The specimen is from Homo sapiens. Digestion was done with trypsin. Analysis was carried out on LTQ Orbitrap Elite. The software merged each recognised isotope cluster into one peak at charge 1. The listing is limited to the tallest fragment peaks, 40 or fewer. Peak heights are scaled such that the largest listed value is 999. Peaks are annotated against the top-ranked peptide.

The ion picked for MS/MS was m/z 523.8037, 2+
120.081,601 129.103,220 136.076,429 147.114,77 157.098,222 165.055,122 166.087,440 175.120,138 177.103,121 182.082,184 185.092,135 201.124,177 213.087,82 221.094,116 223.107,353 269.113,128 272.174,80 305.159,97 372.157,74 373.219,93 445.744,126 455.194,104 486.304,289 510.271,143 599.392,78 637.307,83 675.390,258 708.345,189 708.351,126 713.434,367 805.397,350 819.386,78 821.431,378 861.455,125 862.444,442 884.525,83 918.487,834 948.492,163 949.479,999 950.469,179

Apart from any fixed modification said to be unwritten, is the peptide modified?
No, there is none to report.

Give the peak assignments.
175.12 y1 +R, 272.17 y2 +P, 373.22 y3 +T, 486.30 y4 +I, 599.39 y5 +I, 713.43 y6 +N, 221.09 b2 +YG, 136.08 immonium Y

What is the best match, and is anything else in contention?
YGINIITPR (prob. 99%)

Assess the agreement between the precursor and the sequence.
A theoretical m/z of 523.8033 puts the error at +0.8 ppm.

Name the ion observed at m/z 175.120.
For m/z 175.120, the assignment is y1: the last residue (R), charge 1+.